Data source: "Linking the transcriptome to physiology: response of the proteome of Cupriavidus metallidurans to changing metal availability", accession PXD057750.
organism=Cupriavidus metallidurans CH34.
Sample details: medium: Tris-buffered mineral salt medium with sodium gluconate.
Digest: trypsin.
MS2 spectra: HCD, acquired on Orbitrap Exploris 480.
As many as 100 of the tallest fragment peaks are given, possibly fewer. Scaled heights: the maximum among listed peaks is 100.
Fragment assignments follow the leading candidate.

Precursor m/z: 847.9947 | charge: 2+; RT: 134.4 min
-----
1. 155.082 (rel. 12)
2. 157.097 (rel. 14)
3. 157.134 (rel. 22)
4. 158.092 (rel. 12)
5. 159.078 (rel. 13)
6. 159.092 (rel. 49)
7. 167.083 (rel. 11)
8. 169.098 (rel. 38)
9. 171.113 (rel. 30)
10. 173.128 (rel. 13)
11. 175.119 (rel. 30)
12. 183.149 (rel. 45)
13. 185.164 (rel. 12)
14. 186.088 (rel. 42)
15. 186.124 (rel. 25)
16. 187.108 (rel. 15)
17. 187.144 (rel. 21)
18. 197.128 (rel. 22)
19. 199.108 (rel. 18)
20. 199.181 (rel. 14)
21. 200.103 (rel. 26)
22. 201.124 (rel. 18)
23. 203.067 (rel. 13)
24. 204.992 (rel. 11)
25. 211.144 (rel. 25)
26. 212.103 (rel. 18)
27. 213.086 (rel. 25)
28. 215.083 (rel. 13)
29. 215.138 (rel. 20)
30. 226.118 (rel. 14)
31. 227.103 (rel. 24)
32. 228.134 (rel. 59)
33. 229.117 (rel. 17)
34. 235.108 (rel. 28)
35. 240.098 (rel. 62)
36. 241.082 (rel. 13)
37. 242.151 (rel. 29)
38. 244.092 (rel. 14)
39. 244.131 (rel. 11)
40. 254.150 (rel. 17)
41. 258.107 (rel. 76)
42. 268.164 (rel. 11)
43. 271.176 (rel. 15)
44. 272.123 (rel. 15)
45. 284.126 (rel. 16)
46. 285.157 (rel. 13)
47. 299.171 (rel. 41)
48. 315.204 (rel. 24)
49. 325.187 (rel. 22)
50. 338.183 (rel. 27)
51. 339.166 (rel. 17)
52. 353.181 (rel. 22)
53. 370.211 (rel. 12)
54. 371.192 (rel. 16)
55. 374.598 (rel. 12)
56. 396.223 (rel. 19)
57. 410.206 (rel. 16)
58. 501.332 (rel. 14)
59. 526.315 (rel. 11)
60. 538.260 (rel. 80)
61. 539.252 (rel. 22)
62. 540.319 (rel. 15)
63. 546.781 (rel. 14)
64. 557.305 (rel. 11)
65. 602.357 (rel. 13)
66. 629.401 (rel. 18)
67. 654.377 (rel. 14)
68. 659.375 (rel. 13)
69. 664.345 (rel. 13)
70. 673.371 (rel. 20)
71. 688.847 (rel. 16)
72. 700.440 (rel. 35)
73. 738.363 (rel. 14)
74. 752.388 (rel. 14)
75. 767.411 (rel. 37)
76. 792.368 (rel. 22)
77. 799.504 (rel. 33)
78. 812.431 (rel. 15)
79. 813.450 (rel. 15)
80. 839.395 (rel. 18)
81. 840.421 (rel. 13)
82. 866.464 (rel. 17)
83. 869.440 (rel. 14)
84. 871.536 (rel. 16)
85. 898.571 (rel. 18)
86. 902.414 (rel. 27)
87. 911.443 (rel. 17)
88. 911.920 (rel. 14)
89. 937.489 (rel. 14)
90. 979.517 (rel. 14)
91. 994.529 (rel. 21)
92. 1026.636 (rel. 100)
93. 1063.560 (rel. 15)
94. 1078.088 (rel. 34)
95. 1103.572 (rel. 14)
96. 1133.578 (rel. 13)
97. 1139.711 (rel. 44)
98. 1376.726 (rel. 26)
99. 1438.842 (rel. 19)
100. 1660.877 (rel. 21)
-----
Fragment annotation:
228.134  internal GAV
240.098  b(2)-H2O+
241.082  b(2)-NH3+
242.151  internal AIG
258.107  b(2)+
299.171  internal LNA
353.181  b(3)-H2O+
370.211  internal QQL
371.192  b(3)+
501.332  y(4)+
538.260  b(5)-H2O+
539.252  b(5)-NH3+
629.401  y(5)+
654.377  y(13)-NH3++
700.440  y(6)+
799.504  y(7)+
898.571  y(8)+
1026.636  y(10)+
1139.711  y(11)+
Peptide: EQLNAIGAVVAQQLLK, almost certain, 99%
Monoisotopic mass: 1693.9727 Da; Mass error: +1.3 ppm; Bond coverage: 9 of 15; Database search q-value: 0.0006; Protein: DUF1439 domain-containing protein (Rmet_5923, Q1LAP4); Observed mass: 1693.975 Da